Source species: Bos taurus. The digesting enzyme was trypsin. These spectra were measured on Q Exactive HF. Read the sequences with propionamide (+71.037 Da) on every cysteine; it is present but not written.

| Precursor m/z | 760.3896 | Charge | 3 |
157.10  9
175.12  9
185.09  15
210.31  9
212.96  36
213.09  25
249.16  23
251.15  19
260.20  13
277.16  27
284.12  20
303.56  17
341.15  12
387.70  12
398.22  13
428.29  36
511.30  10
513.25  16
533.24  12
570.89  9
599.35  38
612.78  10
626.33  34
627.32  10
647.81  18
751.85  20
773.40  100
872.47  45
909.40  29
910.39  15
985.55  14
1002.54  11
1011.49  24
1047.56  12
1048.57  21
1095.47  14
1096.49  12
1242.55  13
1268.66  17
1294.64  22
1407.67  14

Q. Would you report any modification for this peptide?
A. None.

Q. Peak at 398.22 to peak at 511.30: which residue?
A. Measured gap 113.08 versus residue mass 113.08: a match to leucine or isoleucine (L/I).

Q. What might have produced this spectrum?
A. IHFLDPGSGSPDALVCGNPALK (confident, 99%)

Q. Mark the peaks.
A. 260.20 [y2] | 428.29 [y4] | 599.35 [y6] | 773.40 [y7] | 872.47 [y8] | 985.55 [y9] | 1268.66 [y12] | 251.15 [b2] | 398.22 [b3] | 511.30 [b4] | 626.33 [b5] | 1011.49 [b10] | 647.81 [b13++] | 1407.67 [b14] | 157.10 [internal SP-CO] | 185.09 [internal SP] | 213.09 [internal DP] | 284.12 [internal PDA] | 513.25 [internal HFLD]